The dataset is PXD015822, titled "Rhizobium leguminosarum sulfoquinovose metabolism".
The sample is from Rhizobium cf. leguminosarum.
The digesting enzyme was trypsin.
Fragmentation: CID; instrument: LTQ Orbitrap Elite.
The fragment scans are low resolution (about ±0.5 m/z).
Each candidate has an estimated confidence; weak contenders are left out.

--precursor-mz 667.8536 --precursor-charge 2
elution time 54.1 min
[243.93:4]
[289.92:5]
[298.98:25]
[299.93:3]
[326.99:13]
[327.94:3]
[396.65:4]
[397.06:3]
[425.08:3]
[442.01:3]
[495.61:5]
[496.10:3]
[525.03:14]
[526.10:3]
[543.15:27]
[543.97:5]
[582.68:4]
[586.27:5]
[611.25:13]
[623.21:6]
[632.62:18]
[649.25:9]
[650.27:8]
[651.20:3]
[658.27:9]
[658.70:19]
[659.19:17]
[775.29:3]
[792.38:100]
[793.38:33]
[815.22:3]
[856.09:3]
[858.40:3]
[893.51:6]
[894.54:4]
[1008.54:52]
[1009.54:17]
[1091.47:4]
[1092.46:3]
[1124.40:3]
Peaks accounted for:
  792.38 y8
  396.65 y8++
  893.51 y9
  1008.54 y10
  586.27 y11++
  326.99 b2
  442.01 b3
  543.15 b4
  1091.47 b10
  425.08 b3-NH3
  525.03 b4-H2O
  623.21 b5-NH3
  298.98 a2
  658.70 parent-H2O++
  543.97 b4 13C
  793.38 y8 13C
  894.54 y9 13C
  1009.54 y10 13C
  1092.46 b10 13C
Top candidate: YYN(+0.98)TPPAIAVPK - 0.99
Mods: deamidation on N3 | Formula: C64H95N13O18 | Cleavages seen: 5 of 11 | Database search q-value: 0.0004